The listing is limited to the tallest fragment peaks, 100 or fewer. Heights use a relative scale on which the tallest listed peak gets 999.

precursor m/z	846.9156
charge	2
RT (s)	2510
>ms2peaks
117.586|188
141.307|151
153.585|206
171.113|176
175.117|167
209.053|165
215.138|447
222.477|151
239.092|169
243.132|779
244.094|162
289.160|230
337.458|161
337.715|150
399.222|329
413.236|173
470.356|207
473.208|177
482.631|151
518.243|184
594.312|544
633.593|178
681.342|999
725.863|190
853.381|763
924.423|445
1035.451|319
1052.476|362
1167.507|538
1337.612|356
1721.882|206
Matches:
1. LELGLDQAGDSPAHNR	99%
PTMs: none | Calculated mass: 1691.8227 Da | Matched intensity: 72% | Backbone bonds with an ion: 11 of 15 | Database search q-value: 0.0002 | Organism: Nitrospira moscoviensis | Precursor neutral mass: 1691.817 Da
Peak identities:
171.113,int LG
175.117,y1
215.138,a2
243.132,b2
289.160,y2
399.222,int LGLD
413.236,b4
594.312,y5
681.342,y6
725.863,y14 2+
853.381,y8
924.423,y9
1035.451,y10-NH3
1052.476,y10
1167.507,y11
1337.612,y13

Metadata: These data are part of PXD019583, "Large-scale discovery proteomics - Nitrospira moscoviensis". The sample was obtained from Nitrospira moscoviensis. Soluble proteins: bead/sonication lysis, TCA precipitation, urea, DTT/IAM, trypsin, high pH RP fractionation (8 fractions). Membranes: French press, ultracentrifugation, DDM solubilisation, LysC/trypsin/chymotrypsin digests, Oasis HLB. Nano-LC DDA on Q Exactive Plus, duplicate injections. The sample: run type: fraction series; strain: M-1; genome: NZ_CP011801.1; material: cells; medium: NOB mineral salts medium with nitrite; setting: membrane bioreactor, steady state; extract: soluble protein fraction, high pH reversed-phase fractionated; fraction: high pH fraction 2. The enzyme used for digestion was trypsin.